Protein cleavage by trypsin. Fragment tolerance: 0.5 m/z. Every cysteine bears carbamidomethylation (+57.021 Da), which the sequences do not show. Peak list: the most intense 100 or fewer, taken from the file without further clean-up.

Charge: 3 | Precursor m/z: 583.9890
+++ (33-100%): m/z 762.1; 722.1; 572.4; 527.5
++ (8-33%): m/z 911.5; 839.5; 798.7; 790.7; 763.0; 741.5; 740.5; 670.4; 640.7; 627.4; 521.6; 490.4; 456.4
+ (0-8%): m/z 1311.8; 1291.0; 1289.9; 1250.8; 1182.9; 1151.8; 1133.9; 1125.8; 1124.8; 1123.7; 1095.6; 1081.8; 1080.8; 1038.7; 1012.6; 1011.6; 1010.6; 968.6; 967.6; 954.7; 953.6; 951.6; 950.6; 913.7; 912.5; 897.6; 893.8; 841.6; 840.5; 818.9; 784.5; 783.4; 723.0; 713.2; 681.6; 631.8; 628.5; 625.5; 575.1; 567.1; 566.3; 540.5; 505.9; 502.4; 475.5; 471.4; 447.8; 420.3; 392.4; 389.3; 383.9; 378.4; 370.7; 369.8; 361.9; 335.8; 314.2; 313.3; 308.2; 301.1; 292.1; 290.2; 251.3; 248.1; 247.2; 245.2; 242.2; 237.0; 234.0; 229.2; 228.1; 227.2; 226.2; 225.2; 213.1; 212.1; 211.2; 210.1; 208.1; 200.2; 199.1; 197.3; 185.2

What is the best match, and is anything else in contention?
GLHYQALQVLHTYAK[+8.0142]
Confidence: 99%
Could also be: n/a

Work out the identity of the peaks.
mz,ion
490.4,y4
627.4,y5
314.2,y5²⁺
740.5,y6
370.7,y6²⁺
839.5,y7
420.3,y7²⁺
967.6,y8
640.7,y11²⁺
722.1,y12²⁺
790.7,y13²⁺
527.5,y13³⁺
308.2,b3
471.4,b4
670.4,b6
783.4,b7
392.4,b7²⁺
911.5,b8
456.4,b8²⁺
1010.6,b9
505.9,b9²⁺
1123.7,b10
681.6,b12²⁺
798.7,b14²⁺
290.2,b3-H2O
628.5,y5 M+1
741.5,y6 M+1
840.5,y7 M+1
912.5,b8 M+1
968.6,y8 M+1
1011.6,b9 M+1

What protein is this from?
Probable glycine dehydrogenase (decarboxylating) subunit 1 (gcvPA, P64217), residues 163 to 177.

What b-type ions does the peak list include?
b3, b4, b6, b7, b8, b9, b10, b12 and b14.

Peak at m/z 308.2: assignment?
At m/z 308.2: b3, corresponding to the first 3 residues (GLH), charge 1+.